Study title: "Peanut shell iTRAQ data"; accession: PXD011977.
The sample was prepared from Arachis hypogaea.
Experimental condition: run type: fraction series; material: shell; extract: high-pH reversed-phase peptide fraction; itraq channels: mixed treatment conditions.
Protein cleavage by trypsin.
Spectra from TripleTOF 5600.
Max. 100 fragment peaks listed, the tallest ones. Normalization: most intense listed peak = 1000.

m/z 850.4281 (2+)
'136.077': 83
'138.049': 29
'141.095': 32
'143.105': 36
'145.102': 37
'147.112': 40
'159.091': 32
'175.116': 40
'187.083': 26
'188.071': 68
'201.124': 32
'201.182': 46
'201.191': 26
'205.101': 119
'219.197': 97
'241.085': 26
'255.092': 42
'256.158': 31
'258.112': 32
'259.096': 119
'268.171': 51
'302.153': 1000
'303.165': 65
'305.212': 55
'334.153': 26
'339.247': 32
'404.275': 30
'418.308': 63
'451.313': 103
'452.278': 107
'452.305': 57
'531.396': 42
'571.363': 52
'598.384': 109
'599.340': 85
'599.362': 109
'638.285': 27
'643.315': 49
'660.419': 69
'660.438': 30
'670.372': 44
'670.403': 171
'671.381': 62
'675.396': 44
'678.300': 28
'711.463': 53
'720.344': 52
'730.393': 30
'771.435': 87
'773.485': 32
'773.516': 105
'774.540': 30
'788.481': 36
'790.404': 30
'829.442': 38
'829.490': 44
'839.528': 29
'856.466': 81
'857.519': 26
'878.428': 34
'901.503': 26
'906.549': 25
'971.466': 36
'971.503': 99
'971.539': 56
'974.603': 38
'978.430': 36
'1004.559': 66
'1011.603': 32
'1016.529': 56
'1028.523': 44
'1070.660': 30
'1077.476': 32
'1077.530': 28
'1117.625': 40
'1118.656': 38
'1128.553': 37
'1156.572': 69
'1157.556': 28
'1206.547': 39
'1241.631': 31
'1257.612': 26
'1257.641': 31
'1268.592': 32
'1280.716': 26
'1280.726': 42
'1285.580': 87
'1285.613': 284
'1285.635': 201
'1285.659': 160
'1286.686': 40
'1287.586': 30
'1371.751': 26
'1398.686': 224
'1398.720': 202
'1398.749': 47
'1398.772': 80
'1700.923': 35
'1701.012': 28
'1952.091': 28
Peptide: [+304.2054]-FFAWDGQEIPW
How sure: confident, 99%
Monoisotopic mass: 1698.8349 Da
Matched intensity: 34%
Bond coverage: 9 of 10
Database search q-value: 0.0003
Measured neutral mass: 1698.842 Da
Residues the ladder does not order: A3-W4
Fragment annotation: 159.09 [imm W], 205.10 [y1], 302.15 [y2], 305.21 [whole tag], 452.28 [b1], 571.36 [a2], 599.34 [b2], 856.47 [b4], 971.50 [b5], 1028.52 [b6], 1156.57 [b7], 1257.61 [a8], 1268.59 [b8-NH3], 1285.61 [b8], 1398.69 [b9]